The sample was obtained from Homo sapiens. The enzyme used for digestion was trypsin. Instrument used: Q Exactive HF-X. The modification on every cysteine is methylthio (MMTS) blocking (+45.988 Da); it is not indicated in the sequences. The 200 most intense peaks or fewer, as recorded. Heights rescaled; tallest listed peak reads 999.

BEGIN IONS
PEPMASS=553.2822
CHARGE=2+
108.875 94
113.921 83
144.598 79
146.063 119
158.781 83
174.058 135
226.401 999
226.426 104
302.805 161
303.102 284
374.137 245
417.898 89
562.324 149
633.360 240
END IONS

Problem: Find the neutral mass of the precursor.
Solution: Taking the proton mass 1.00728 off the m/z and then multiplying by 2 gives 1104.550 Da.

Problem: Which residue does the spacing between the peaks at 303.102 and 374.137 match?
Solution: Observed difference: 71.035. Matching residue: alanine (A). Residue mass: 71.037.

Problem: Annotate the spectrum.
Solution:
146.06 a1
174.06 b1
303.10 b2
374.14 b3
562.32 y6
633.36 y7

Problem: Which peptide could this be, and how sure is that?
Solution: (ac)-MEAVATATAAK [almost certain, 99%]

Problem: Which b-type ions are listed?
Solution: b1, b2 and b3.